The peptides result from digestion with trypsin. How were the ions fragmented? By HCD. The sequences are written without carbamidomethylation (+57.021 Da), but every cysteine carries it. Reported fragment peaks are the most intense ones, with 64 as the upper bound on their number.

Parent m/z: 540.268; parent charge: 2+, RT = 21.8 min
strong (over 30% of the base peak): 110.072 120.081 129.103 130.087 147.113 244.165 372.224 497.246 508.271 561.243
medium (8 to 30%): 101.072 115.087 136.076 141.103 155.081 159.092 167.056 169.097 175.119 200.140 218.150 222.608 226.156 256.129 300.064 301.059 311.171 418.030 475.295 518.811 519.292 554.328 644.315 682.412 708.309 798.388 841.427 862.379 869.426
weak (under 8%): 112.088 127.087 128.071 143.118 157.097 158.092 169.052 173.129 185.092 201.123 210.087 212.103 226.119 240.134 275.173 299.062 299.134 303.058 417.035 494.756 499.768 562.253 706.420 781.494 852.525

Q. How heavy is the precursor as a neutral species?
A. 1078.521 Da; that is (m/z − 1.00728) times 2.

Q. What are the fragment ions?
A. 147.113 [y1]; 218.150 [y2]; 275.173 [y3]; 372.224 [y4]; 519.292 [y5]; 561.243 [b5]; 708.309 [b6]; 862.379 [b8]; 129.103 [y1-H2O]; 130.087 [y1-NH3]; 200.140 [y2-H2O]; 201.123 [y2-NH3]; 497.246 [b5-CH4SO]; 644.315 [b6-CH4SO]; 798.388 [b8-CH4SO]; 869.426 [b9-CH4SO]; 508.271 [parent-CH4SO²⁺]; 226.119 [int. PGA]; 112.088 [Imm-R-NH3]; 120.081 [Imm-F]

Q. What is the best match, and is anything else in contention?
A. RAAM(ox)DFPGAK 0.99

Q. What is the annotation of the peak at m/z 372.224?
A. What appears at m/z 372.224 is y4, namely the last 4 residues (PGAK), charge 1+.